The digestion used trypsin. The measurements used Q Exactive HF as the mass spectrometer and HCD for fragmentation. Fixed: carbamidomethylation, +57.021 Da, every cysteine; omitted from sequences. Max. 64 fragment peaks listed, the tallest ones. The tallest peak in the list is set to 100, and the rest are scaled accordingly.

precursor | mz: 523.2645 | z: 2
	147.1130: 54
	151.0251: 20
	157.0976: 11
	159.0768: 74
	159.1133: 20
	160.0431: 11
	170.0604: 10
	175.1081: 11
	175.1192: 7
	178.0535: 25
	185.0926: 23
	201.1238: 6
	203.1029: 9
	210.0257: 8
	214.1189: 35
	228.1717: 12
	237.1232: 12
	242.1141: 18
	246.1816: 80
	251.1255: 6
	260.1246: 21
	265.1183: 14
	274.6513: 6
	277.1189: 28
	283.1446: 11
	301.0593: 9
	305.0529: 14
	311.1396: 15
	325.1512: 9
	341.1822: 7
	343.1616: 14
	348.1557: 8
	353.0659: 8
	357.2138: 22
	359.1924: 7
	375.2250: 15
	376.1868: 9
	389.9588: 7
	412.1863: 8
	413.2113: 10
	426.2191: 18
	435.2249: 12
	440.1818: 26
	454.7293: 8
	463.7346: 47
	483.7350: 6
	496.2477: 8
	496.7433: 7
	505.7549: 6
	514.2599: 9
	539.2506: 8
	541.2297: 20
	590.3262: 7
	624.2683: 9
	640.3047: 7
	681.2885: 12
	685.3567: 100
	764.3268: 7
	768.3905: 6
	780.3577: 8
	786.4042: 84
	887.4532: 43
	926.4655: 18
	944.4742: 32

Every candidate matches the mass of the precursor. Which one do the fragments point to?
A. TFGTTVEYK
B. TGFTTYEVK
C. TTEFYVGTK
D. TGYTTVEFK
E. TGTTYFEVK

Chosen: E (TGTTYFEVK).

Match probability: 0.99
Peaks accounted for: {"147.11": "y1+ +K", "246.18": "y2+ +V", "375.23": "y3+ +E", "685.36": "y5+ +YF", "786.40": "y6+ +T", "887.45": "y7+ +T", "944.47": "y8+ +G", "159.08": "b2+ +TG", "260.12": "b3+ +T", "228.17": "y2-H2O+", "357.21": "y3-H2O+", "768.39": "y6-H2O+", "435.22": "y7-H2O++", "926.47": "y8-H2O+", "463.73": "y8-H2O++", "242.11": "b3-H2O+", "343.16": "b4-H2O+", "514.26": "prec-H2O++", "175.11": "internal TT-CO", "185.09": "internal TT-H2O", "203.10": "internal TT", "237.12": "internal TY-CO", "265.12": "internal TY", "277.12": "internal FE", "283.14": "internal YF-CO", "311.14": "internal YF", "376.19": "internal FEV", "412.19": "internal TYF", "440.18": "internal YFE", "539.25": "internal YFEV", "541.23": "internal TYFE"}